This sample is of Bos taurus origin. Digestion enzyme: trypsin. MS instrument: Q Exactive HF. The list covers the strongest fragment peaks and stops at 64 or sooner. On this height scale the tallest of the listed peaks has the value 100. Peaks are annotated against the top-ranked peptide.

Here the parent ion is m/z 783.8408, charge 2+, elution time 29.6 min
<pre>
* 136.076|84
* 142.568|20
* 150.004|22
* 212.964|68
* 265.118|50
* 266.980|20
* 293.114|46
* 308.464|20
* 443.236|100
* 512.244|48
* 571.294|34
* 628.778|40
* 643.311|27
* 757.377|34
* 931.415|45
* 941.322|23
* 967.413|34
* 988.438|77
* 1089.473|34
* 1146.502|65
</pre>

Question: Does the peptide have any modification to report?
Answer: Yes. To be listed: propionamide on C7.

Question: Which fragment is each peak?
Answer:
imm Y	136.076
a2	265.118
b2	293.114
y4	443.236
y5	571.294
y11-H2O^2	628.778
y6	757.377
y7	931.415
y8	988.438
y9	1089.473
y10	1146.502

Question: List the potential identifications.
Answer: YEQGTGC[+71.0371]WQGPNR, 99%

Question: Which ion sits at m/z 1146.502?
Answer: That peak, m/z 1146.502, is y10: the last 10 residues (GTGCWQGPNR), charge 1+.

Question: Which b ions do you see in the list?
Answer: b2.

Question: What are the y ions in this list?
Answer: y4, y5, y6, y7, y8, y9 and y10.

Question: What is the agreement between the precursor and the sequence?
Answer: Using the theoretical m/z of 783.8413, one obtains an error of -0.7 ppm.